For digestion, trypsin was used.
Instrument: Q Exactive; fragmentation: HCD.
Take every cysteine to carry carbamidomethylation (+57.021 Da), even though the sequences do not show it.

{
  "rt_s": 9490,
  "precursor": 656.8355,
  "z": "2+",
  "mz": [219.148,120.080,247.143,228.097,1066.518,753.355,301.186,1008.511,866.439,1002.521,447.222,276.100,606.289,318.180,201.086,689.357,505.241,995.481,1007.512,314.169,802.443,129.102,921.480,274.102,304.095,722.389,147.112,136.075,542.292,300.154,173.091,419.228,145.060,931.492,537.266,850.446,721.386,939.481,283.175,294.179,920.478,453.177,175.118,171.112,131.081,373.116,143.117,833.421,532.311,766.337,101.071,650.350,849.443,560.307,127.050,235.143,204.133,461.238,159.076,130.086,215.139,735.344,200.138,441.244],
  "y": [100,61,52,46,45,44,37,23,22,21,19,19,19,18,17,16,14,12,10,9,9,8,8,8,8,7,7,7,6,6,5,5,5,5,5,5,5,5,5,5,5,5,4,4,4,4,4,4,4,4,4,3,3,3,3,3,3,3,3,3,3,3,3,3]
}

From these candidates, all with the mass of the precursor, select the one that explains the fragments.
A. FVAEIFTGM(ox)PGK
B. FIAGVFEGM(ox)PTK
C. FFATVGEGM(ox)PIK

FVAEIFTGM(ox)PGK, option A. b and y ions matched in the spectrum: 13 for A, 1 for B and 1 for C.

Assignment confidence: almost certain
Fragment assignments: 219.148 [a2+], 120.080 [imm F], 247.143 [b2+], 1066.518 [y10+], 753.355 [y7+], 301.186 [y3+], 866.439 [y8+], 1002.521 [y10-CH4SO+], 447.222 [b4+], 606.289 [y6+], 318.180 [b3+], 201.086 [AE internal], 689.357 [b6-H2O+], 505.241 [y5+], 995.481 [y9+], 314.169 [AEI internal], 802.443 [y8-CH4SO+], 129.102 [y1-H2O+], 147.112 [y1+], 542.292 [b5-H2O+], 300.154 [VAE internal], 173.091 [AE-CO internal], 419.228 [a4+], 283.175 [y3-H2O+], 453.177 [FTGM(ox) internal], 171.112 [VA internal], 131.081 [TG-CO internal], 143.117 [VA-CO internal], 532.311 [a5+], 560.307 [b5+], 204.133 [y2+], 461.238 [AEIF internal], 159.076 [TG internal], 130.086 [y1-NH3+], 735.344 [y7-H2O+], 441.244 [y5-CH4SO+]